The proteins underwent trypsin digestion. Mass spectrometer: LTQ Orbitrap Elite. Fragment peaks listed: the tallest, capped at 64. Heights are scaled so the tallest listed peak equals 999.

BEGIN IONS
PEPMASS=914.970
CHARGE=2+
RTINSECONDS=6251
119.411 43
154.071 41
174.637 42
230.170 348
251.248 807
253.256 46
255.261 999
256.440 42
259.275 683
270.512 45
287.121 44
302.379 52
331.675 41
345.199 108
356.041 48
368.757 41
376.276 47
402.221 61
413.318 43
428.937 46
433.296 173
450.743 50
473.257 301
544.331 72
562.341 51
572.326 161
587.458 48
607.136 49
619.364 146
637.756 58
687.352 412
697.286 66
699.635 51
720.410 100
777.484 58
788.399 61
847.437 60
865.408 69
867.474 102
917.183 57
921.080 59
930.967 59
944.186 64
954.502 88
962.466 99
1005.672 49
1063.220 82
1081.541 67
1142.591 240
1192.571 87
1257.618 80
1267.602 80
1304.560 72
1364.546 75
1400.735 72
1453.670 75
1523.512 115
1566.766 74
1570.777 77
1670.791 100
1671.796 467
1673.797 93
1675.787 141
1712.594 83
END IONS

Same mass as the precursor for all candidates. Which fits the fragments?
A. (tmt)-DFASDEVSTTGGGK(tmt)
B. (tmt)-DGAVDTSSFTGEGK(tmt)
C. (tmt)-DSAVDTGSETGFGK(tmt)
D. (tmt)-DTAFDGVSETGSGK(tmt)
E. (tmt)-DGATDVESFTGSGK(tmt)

Answer: B

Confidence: secure, 99%
Labelled peaks:
ion	m/z
b5	687.352
whole tag	230.170
b3	473.257
y9	1142.591
y2	433.296
b4	572.326
y4	619.364
b1	345.199
y6	867.474
y5	720.410
b8	962.466
y7	954.502
b10-H2O	1192.571
b11	1267.602
y10	1257.618
b13	1453.670
y3-H2O	544.331
b6	788.399
b2	402.221
y3	562.341
y1	376.276